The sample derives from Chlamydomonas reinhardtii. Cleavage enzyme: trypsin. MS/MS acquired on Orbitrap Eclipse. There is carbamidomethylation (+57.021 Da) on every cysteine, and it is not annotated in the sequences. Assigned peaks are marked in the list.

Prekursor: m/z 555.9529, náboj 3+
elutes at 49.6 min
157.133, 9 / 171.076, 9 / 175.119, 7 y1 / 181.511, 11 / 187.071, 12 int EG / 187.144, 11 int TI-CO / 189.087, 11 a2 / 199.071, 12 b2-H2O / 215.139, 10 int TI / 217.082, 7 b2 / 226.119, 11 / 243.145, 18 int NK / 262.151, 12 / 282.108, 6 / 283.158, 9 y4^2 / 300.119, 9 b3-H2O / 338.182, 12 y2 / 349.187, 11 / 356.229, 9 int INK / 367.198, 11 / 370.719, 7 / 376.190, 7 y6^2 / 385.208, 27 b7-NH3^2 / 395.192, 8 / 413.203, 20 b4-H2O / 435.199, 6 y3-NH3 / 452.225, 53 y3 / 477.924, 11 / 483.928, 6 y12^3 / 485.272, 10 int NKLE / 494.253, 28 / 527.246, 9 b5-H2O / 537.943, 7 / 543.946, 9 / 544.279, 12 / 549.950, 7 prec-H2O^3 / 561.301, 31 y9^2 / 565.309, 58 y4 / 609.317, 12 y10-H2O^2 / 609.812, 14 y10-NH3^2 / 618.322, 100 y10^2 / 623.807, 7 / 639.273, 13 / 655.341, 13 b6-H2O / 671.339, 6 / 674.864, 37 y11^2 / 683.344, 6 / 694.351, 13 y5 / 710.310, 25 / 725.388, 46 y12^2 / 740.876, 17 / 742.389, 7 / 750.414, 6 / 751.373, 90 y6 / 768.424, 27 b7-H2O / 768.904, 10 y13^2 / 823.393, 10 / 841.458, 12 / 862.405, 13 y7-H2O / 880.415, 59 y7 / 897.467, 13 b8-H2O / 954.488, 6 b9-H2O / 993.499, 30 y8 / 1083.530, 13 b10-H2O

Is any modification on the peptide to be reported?
No, none to report.

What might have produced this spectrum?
{"ESTINKLEGELNYR": 0.99}